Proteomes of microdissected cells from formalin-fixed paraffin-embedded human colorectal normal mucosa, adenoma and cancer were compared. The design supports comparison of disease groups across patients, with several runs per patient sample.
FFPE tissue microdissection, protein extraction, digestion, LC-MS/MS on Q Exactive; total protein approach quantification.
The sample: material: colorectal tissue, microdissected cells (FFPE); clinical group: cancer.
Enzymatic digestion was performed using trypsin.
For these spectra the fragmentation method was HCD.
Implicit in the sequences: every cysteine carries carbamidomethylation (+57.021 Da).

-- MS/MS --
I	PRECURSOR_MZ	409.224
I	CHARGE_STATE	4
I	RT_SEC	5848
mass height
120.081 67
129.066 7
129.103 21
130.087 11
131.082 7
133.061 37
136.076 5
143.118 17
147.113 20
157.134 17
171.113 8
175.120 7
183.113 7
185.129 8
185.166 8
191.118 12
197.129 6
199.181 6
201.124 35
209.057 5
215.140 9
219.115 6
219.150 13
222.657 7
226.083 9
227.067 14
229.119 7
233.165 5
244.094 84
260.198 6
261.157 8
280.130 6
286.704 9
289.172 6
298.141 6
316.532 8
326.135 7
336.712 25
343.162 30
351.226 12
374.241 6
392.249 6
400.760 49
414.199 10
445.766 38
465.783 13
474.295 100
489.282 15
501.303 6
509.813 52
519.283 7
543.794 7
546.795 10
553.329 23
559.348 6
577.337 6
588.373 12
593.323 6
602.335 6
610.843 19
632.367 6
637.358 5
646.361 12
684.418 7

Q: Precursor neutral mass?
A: A neutral mass of 1632.867 Da follows from (m/z − 1.00728) × 4.

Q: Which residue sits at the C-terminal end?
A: It is lysine (K).

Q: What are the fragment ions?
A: imm(F) at 120.081, y1-H2O at 129.103, y1-NH3 at 130.087, internal VA-CO at 143.118, y1 at 147.113, internal VA at 171.113, internal AF-CO at 191.118, internal VE-CO at 201.124, internal AF at 219.115, b2-H2O at 226.083, b2-NH3 at 227.067, internal VE at 229.119, b2 at 244.094, y4^2 at 286.704, y7^3 at 316.532, b3-NH3 at 326.135, b3 at 343.162, y5^2 at 351.226, y6-NH3^2 at 392.249, y6^2 at 400.760, b4 at 414.199, y7-NH3^2 at 465.783, y7^2 at 474.295, y8-NH3^2 at 501.303, y8^2 at 509.813, y9^2 at 553.329, y10-NH3^2 at 602.335, y10^2 at 610.843, y11-H2O^2 at 637.358, y11^2 at 646.361, y5-NH3 at 684.418

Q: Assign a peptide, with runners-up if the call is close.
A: DQVAN(+0.98)SAFVERLRK
Confidence in the match: near certain, 99%

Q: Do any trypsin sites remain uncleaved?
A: 2 in total, after R11 and R13.

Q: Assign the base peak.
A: The annotation at m/z 474.295 is y7^2, which stands for the last 7 residues (FVERLRK), charge 2+.

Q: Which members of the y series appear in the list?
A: y1, y4, y5, y6, y7, y8, y9, y10 and y11.